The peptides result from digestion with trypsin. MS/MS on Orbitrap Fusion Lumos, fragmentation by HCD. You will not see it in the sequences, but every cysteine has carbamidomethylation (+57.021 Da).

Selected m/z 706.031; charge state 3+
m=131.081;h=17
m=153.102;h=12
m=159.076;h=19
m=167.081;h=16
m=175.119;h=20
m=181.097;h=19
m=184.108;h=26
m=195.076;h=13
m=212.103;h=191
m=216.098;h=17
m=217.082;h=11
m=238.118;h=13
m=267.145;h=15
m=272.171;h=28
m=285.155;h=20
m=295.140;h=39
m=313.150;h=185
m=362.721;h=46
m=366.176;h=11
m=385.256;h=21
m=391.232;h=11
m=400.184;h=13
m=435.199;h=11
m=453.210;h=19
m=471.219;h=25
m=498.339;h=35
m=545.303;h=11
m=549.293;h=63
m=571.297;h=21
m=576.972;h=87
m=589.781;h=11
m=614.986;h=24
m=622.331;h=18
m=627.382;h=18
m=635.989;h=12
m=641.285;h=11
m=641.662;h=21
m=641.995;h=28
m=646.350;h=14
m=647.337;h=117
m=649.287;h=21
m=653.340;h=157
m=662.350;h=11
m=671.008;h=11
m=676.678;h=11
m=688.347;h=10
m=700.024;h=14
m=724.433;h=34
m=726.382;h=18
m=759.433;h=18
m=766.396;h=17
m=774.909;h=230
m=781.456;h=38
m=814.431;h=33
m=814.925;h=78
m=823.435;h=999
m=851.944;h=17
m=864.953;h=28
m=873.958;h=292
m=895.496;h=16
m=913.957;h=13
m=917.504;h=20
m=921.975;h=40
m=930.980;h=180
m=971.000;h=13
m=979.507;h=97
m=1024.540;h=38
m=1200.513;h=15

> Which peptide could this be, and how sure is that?
- ASPNTPPGRVDENGPELLPR (confidence 0.99)

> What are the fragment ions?
* 131.081 = a_2
* 159.076 = b_2
* 175.119 = y_1
* 184.108 = PN-CO internal
* 212.103 = PN internal
* 216.098 = NT internal
* 238.118 = b_3-H2O
* 272.171 = y_2
* 295.140 = PNT-H2O internal
* 313.150 = PNT internal
* 362.721 = y_6 2+
* 385.256 = y_3
* 391.232 = y_7 2+
* 400.184 = SPNT internal
* 453.210 = b_5-H2O
* 471.219 = b_5
* 498.339 = y_4
* 622.331 = PPGRVD internal
* 627.382 = y_5
* 653.340 = y_18 3+
* 700.024 = prec-H2O 3+
* 724.433 = y_6
* 726.382 = y_13 2+
* 766.396 = y_14-NH3 2+
* 774.909 = y_14 2+
* 781.456 = y_7
* 814.431 = y_15-H2O 2+
* 814.925 = y_15-NH3 2+
* 823.435 = y_15 2+
* 864.953 = y_16-H2O 2+
* 873.958 = y_16 2+
* 895.496 = y_8
* 913.957 = b_18-H2O 2+
* 921.975 = y_17-H2O 2+
* 930.980 = y_17 2+
* 971.000 = y_18-NH3 2+
* 979.507 = y_18 2+
* 1024.540 = y_9